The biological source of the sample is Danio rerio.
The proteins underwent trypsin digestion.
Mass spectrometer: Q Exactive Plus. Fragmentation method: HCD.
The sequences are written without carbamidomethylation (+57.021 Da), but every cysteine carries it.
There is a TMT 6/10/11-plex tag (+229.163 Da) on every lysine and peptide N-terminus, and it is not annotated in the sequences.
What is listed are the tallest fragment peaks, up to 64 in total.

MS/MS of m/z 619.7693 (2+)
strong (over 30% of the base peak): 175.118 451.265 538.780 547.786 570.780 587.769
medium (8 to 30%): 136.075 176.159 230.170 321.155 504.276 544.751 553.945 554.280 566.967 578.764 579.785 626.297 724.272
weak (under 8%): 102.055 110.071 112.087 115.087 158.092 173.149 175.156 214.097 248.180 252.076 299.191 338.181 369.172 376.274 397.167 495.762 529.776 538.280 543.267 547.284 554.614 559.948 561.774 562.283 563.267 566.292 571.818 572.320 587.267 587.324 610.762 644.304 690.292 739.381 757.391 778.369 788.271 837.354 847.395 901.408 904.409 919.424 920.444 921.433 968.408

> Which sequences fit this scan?
- S[+79.9663]M[+15.9949]EDLYR	99%

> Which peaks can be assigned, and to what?
E immonium = 102.06; R-NH3 immonium = 112.09; Y immonium = 136.08; y1-NH3 = 158.09; y1 = 175.12; cleaved tag = 230.17; y2-NH3 = 321.16; y2 = 338.18; a1 = 369.17; b1 = 397.17; y3 = 451.27; y4 = 566.29; precursor-H3PO4++ = 570.78; precursor-CH4SO++ = 587.77; precursor-H2O++ = 610.76; b4-H3PO4 = 690.29; b4-CH4SO = 724.27; y6-CH4SO = 778.37; b4 = 788.27; b5-CH4SO = 837.35

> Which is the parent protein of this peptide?
Rho GTPase-activating protein 45 isoform X1 (arhgap45a, A0A8M1QL19), residues 256 to 262.

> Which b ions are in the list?
b1 and b4.

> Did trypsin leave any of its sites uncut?
Missed sites: 0.